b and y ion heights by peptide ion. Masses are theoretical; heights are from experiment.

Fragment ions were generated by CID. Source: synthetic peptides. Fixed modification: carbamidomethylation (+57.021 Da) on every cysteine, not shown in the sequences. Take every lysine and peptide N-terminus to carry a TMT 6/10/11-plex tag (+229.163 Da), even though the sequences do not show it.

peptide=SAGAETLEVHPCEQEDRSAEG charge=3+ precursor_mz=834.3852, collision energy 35
388.239  1.00% b2
445.261  1.00% b3
516.298  6.00% b4
519.252  14.00% y5
590.730  2.00% y10++
612.825  32.01% b10++
634.279  12.00% y6
639.257  31.01% y11++
645.341  14.00% b5
661.351  4.00% b11++
707.786  18.99% y12++
741.366  6.00% b12++
746.388  15.00% b6
757.320  29.00% y13++
763.322  7.00% y7
805.888  11.00% b13++
821.842  9.00% y14++
859.472  9.00% b7
869.917  5.00% b14++
891.380  5.00% y8
928.908  3.00% y16++
934.438  13.00% b15++
988.515  50.00% b8
991.952  20.00% b16++
1020.423  5.00% y9
1028.948  2.00% y18++
1057.458  4.00% y19++
1070.002  4.00% b17++
1087.583  47.00% b9
1092.977  3.00% y20++
1113.518  1.00% b18++
1180.453  7.00% y10
1224.642  11.00% b10
1277.506  100.00% y11
1414.565  11.00% y12
1513.634  2.00% y13

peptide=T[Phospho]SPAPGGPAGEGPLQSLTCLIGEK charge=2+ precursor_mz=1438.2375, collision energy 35
411.184  3.00% b1
498.216  4.00% b2
505.318  4.00% y2
562.340  46.00% y3
595.269  2.00% b3
666.306  30.00% b4
675.424  17.00% y4
763.359  2.00% b5
788.508  17.00% y5
820.380  5.00% b6
877.402  10.00% b7
887.485  2.00% y14++
915.995  3.00% y15++
948.539  24.00% y6
951.514  2.00% y16++
974.455  8.00% b8
1000.040  5.00% y17++
1028.551  10.00% y18++
1045.492  13.00% b9
1049.586  37.99% y7
1057.062  4.00% y19++
1102.513  22.00% b10
1105.588  100.00% y20++
1141.107  7.00% y21++
1162.670  20.00% y8
1189.633  37.99% y22++
1231.556  40.99% b11
1233.149  47.00% y23++
1249.702  50.00% y9
1288.577  11.00% b12
1377.761  18.99% y10
1385.630  3.00% b13
1490.845  4.00% y11
1498.714  6.00% b14
1587.898  30.00% y12
1626.773  20.00% b15
1644.919  96.00% y13
1713.805  2.00% b16
1773.962  8.00% y14
1826.889  3.00% b17
1830.983  37.01% y15
1902.020  2.00% y16
1999.073  27.00% y17

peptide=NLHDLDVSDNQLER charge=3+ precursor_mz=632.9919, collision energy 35
297.682  5.00% b3++
304.162  2.00% y2
344.213  4.00% b1
355.195  41.99% b4++
417.246  3.00% y3
457.297  8.00% b2
469.251  100.00% b6++
480.741  2.00% y8++
518.785  21.00% b7++
545.304  3.00% y4
562.301  7.00% b8++
594.356  7.00% b3
619.814  9.00% b9++
659.347  10.00% y5
676.836  3.00% b10++
709.383  3.00% b4
740.865  4.00% b11++
774.374  12.00% y6
797.407  5.00% b12++
822.467  1.00% b5
861.406  40.99% y7
937.494  2.00% b6
960.474  13.00% y8
1036.562  1.00% b7
1075.501  11.00% y9
1188.585  3.00% y10
1303.612  2.00% y11